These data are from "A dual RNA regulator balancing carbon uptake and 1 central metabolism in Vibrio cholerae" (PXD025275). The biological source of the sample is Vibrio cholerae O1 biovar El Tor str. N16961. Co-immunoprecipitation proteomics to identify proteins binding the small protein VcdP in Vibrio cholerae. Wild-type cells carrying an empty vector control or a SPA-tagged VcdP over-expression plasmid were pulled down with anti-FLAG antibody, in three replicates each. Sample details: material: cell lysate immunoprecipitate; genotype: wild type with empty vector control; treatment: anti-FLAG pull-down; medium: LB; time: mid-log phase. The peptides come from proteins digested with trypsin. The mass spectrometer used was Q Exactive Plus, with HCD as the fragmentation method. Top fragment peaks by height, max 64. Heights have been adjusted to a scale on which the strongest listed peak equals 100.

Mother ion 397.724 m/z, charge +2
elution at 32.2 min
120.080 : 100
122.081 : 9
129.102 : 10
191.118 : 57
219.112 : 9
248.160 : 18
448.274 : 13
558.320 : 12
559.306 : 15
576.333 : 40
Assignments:
- imm F, 120.080
- y1-H2O, 129.102
- a2, 191.118
- b2, 219.112
- y2, 248.160
- y4, 448.274
- y5-H2O, 558.320
- y5-NH3, 559.306
- y5, 576.333
ID: AFQSITK
P(correct): 0.95
Modifications: none
Formula: C36H59N9O11
Explained intensity: 97%
From protein: Chaperone protein HtpG (htpG, P22359)